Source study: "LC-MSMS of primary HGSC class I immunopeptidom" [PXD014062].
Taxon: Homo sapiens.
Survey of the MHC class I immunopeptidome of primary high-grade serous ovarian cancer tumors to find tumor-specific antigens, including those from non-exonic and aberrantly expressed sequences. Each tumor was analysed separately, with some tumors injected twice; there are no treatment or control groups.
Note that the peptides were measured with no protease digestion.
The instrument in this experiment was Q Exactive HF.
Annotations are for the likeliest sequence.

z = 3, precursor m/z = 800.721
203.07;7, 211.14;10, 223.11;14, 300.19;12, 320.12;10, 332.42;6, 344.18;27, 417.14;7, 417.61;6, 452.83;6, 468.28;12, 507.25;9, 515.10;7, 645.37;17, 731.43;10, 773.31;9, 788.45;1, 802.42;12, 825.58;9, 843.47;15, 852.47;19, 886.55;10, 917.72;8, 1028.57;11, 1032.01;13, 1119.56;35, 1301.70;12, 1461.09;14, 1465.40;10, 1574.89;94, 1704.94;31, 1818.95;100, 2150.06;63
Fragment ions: 645.37: y5 | 886.55: y7 +LK | 1574.89: y15 | 852.47: y16++ +E | 1818.95: y17 +D | 1032.01: y19++ +DE | 2150.06: y20 +S | 843.47: y16-H2O++ | 320.12: b3-H2O | 223.11: a2 | 203.07: internal SD
Putative IDs:
#1 YSSDEDEGGSSVTSILKTLRQQ (very likely, 90%)
Matched intensity: 58%
Bond coverage: 7 of 21
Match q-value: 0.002
Order taken from the database: Y1-S2, D4-E5, G8-I15, L16-K17, T18-Q22